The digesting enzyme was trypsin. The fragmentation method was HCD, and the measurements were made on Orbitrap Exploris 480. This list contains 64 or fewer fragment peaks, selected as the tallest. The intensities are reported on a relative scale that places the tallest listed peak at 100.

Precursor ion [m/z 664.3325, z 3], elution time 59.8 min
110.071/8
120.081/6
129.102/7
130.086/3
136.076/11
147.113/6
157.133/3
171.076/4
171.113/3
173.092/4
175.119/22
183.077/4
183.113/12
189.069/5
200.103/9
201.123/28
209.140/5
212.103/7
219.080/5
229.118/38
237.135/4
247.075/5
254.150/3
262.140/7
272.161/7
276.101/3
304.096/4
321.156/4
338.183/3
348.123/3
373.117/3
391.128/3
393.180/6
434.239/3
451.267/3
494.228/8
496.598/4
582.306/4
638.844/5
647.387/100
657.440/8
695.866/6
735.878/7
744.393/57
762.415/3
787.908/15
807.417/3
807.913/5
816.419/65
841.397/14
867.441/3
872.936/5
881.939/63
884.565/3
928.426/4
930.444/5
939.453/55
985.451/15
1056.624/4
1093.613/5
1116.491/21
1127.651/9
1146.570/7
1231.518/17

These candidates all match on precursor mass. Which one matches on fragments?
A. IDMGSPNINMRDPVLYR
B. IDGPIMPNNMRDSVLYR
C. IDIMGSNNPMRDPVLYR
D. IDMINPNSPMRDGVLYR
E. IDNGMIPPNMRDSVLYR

Candidate A: IDMGSPNINMRDPVLYR. The matched b and y ions number 14 for A, 6 for B, 8 for C, 7 for D and 6 for E.

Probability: 0.99
Peaks accounted for:
  136.076 immonium Y
  175.119 y1
  189.069 internal MG
  201.123 a2
  212.103 internal PN
  219.080 internal DM-CO
  229.118 b2
  247.075 internal DM
  276.101 internal MGS
  304.096 internal DMG
  321.156 y2-NH3
  338.183 y2
  391.128 internal DMGS
  434.239 y3-NH3
  451.267 y3
  582.306 y9²⁺
  638.844 y10²⁺
  647.387 y5
  695.866 y11²⁺
  735.878 y12-NH3²⁺
  744.393 y12²⁺
  762.415 y6
  787.908 y13²⁺
  807.417 y14-H2O²⁺
  807.913 y14-NH3²⁺
  816.419 y14²⁺
  872.936 y15-H2O²⁺
  881.939 y15²⁺
  930.444 y16-H2O²⁺
  939.453 y16²⁺
  1146.570 y9-NH3